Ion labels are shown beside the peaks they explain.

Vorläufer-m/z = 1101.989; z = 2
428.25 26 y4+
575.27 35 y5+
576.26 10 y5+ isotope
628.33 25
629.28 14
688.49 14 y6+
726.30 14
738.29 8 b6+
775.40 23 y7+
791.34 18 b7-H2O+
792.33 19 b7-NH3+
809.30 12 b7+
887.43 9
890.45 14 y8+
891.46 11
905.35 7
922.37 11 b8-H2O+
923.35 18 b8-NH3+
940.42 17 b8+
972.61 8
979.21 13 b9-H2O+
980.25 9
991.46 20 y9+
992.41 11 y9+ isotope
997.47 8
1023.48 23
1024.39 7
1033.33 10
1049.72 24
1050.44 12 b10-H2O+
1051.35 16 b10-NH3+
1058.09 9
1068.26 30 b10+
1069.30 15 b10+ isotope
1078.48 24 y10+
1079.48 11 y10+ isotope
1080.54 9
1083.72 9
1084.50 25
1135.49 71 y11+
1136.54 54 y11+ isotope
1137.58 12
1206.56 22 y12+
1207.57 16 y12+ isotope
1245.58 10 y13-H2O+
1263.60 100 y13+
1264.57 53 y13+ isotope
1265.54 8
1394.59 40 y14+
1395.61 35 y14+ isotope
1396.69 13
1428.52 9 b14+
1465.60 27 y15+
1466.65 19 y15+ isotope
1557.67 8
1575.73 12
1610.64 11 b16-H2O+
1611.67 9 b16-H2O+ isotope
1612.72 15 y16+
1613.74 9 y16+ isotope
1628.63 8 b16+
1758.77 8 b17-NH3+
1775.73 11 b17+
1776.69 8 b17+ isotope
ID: TNMDEFAMGAGSTDSIFGPVR
Est. probability: 99%
Other possibilities: none
PTMs: none
Chemical formula: C93H143N25O33S2
Theoretical neutral mass: 2201.9722 Da
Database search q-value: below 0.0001
Neutral mass: 2201.963 Da
Residues the ladder does not order: T1-E5, G18-R21

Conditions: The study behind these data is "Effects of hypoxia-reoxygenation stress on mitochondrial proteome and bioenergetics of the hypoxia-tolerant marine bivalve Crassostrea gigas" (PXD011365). Sample origin: Magallana gigas. Conditions of this sample: material: gill mitochondria; extract: phosphoprotein-enriched mitochondrial proteins. Enzyme used for proteolysis: trypsin. Low-resolution MS/MS; allow 0.5 m/z on fragment masses.